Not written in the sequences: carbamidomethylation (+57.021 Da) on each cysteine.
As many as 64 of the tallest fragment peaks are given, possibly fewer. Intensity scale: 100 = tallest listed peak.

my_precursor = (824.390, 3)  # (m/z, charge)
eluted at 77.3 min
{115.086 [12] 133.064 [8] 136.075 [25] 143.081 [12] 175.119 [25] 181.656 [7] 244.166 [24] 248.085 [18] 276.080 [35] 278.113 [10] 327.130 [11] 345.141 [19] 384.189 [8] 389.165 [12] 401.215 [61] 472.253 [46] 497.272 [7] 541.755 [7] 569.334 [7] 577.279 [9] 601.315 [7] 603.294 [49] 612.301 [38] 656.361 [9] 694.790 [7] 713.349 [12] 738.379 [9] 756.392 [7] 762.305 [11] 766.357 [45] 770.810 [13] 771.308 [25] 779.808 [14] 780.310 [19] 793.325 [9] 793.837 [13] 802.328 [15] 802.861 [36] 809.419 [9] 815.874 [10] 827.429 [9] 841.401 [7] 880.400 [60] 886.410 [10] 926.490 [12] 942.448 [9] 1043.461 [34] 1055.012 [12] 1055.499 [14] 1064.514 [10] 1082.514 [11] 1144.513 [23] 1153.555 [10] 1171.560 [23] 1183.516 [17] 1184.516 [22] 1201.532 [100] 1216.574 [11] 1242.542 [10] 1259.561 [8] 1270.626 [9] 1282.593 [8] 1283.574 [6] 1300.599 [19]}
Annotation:
* 115.086 = a2
* 136.075 = imm(Y)
* 143.081 = b2
* 175.119 = y1
* 278.113 = internal YN
* 327.130 = b4-H2O
* 345.141 = b4
* 384.189 = y3-NH3
* 401.215 = y3
* 472.253 = y4
* 497.272 = internal PGLTQ
* 603.294 = y5
* 612.301 = b7
* 713.349 = b8
* 766.357 = y6
* 815.874 = y15^2
* 841.401 = b9
* 880.400 = y7
* 942.448 = b10
* 1043.461 = y8
* 1055.012 = y20-H2O^2
* 1055.499 = y20-NH3^2
* 1082.514 = b12-H2O
* 1144.513 = y9
* 1153.555 = b13-H2O
* 1171.560 = b13
* 1183.516 = y10-H2O
* 1184.516 = y10-NH3
* 1201.532 = y10
* 1270.626 = b14
* 1282.593 = y11-H2O
* 1283.574 = y11-NH3
* 1300.599 = y11
Putative peptide: AASDPGLTQTGTAVGTYNYMAPER, very strong, 99%
Mods: none
Monoisotopic mass: 2470.1435 Da
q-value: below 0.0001
Source protein: Serine/threonine-protein kinase PknD (pknD, P9WI79)
Location: 162-185
Species: Mycobacterium tuberculosis
Order not fixed by the main ion series: S3-D4, P5-L7, G11-A13, P22-E23

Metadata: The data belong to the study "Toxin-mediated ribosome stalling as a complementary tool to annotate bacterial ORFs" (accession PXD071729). In terms of species, the sample is from Mycobacterium tuberculosis H37Rv. The peptides result from digestion with trypsin. Which instrument? Orbitrap Eclipse.